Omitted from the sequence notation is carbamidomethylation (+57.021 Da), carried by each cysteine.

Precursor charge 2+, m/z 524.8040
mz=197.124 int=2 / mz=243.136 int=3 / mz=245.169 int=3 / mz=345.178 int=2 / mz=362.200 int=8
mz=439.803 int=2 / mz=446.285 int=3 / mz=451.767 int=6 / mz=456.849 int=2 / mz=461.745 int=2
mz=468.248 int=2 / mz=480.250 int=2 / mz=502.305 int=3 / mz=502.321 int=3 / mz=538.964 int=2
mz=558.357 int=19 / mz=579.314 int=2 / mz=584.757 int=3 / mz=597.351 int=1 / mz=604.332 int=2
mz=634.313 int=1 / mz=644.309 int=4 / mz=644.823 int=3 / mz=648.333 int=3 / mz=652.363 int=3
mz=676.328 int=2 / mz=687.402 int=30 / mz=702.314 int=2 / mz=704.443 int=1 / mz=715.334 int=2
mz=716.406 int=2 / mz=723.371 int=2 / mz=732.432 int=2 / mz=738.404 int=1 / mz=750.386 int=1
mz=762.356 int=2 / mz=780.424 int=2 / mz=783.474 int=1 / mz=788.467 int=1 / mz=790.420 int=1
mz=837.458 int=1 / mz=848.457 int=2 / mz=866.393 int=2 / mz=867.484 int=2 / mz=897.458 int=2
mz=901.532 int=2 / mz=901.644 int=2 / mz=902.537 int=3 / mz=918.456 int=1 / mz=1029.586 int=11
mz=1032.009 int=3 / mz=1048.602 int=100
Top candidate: FK(+86.04)EIGQLK, probability 0.90
Modifications: hydroxyisobutyrylation on K2 | Calculated monoisotopic mass: 1047.5964 Da | Mass error: -2.9 ppm | Explained intensity: 58% | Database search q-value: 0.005 | Protein: Vacuolar protein sorting-associated protein 41 homolog (Vps41, Q5KU39) | Stretches of unproven order: G5-K8
Assignments: 558.357 (y5), 687.402 (y6 +E), 901.532 (y7 +K(+86.04)), 604.332 (b4), 345.178 (b2-NH3), 1048.602 (precursor)

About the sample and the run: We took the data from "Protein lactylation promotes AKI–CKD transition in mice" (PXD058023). The specimen is from Mus musculus. Sample conditions: material: kidney. The peptides result from digestion with trypsin. MS/MS acquired on timsTOF Pro. The software merged each recognised isotope cluster into one peak at charge 1.